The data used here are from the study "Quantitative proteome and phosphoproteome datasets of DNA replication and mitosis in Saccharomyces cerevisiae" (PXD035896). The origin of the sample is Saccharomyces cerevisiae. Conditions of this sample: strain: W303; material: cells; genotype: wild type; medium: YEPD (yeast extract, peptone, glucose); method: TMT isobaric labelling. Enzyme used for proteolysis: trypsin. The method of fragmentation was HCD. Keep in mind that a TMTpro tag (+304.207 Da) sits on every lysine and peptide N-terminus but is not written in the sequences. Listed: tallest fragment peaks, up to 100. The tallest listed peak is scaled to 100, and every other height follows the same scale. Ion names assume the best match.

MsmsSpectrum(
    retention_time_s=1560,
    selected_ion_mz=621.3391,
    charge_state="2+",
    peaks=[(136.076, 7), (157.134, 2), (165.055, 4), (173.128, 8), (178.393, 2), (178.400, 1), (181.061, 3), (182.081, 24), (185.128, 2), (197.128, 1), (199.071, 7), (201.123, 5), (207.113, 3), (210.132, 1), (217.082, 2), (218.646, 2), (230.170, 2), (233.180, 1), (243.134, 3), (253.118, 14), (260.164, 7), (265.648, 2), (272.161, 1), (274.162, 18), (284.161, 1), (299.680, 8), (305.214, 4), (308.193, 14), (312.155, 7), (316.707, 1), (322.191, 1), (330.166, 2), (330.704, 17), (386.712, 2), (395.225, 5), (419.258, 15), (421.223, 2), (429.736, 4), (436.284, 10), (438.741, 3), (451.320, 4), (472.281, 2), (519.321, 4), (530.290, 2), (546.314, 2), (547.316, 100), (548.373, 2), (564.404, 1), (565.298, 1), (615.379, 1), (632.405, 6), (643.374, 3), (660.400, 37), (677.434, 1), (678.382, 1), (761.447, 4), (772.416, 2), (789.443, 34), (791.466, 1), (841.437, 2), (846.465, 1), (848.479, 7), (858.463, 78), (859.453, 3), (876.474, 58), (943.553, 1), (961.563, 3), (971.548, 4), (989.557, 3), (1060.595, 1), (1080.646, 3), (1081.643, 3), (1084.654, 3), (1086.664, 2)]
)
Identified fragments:
182.081: y1
253.118: y2
419.258: b1
547.316: b2
660.400: b3
789.443: b4
876.474: b5
989.557: b6
1060.595: b7
530.290: b2-NH3
643.374: b3-NH3
772.416: b4-NH3
858.463: b5-H2O
859.453: b5-NH3
971.548: b6-H2O
519.321: a2
632.405: a3
761.447: a4
848.479: a5
961.563: a6
157.134: internal IA-CO
173.128: internal SI-CO
185.128: internal IA
199.071: internal ES-H2O
201.123: internal SI
217.082: internal ES
243.134: internal LE
272.161: internal SIA
312.155: internal LES-H2O
330.166: internal LES
136.076: immonium Y
305.214: whole tag
Match: NQLESIAY
Probability: 0.99
Modified residues: only the fixed ones; Chemical formula: C49[13C]7H89N11[15N]2O18; Calculated monoisotopic mass: 1240.6624 Da; Precursor error: +1.0 ppm; Residues the ladder does not order: none